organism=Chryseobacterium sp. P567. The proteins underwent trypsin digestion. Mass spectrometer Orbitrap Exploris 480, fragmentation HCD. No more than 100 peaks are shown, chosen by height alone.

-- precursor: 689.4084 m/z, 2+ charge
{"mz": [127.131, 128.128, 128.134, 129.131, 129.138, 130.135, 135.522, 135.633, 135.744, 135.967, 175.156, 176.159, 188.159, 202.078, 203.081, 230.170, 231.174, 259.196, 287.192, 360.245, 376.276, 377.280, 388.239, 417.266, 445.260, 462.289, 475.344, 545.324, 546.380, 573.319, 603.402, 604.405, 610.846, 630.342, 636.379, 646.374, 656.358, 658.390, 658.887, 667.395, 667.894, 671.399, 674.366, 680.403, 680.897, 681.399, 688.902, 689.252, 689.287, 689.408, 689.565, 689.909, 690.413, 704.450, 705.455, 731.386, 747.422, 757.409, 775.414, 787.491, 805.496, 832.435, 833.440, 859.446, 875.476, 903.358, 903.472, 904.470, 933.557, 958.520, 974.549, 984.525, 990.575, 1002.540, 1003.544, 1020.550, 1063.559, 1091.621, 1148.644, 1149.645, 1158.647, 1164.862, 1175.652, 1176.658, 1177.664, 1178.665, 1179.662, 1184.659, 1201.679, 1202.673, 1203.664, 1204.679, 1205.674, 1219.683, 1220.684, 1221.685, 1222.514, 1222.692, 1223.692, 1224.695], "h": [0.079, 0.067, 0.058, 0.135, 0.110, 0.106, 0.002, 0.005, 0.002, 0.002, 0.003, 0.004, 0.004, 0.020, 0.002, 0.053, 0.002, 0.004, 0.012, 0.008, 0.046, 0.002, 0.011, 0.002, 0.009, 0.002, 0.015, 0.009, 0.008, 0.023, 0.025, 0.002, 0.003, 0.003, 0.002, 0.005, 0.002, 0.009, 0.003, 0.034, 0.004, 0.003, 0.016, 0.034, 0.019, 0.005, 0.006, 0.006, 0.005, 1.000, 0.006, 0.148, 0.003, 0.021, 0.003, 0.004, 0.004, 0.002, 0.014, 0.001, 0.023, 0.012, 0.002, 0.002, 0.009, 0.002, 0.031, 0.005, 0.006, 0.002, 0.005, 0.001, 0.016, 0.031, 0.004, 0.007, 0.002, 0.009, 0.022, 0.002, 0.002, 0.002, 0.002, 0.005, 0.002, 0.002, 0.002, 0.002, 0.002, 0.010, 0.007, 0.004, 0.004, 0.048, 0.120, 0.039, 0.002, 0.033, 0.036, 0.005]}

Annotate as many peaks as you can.
127.131 [tag reporter], 128.128 [tag reporter], 128.134 [tag reporter], 129.131 [tag reporter], 129.138 [tag reporter], 130.135 [tag reporter], 230.170 [whole tag], 231.174 [whole tag iso1], 259.196 [a1], 287.192 [b1], 360.245 [a2], 376.276 [y1], 377.280 [y1 iso1], 388.239 [b2], 417.266 [a3], 445.260 [b3], 475.344 [y2], 545.324 [a4], 546.380 [y3], 573.319 [b4], 603.402 [y4], 604.405 [y4 iso1], 646.374 [a5], 656.358 [b5-H2O], 674.366 [b5], 680.403 [prec-H2O++], 689.408 [prec++], 689.909 [prec++ iso1], 690.413 [prec++ iso2], 704.450 [y5], 705.455 [y5 iso1], 747.422 [a6], 757.409 [b6-H2O], 775.414 [b6], 787.491 [y6-H2O], 805.496 [y6], 832.435 [b7], 833.440 [b7 iso1], 875.476 [a8], 903.472 [b8], 904.470 [b8 iso1], 933.557 [y7], 974.549 [a9], 984.525 [b9-H2O], 990.575 [y8], 1002.540 [b9], 1003.544 [b9 iso1], 1091.621 [y9]

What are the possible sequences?
(tmt)-GTGQTTGAVK(tmt), 99%

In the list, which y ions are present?
y1, y2, y3, y4, y5, y6, y7, y8 and y9.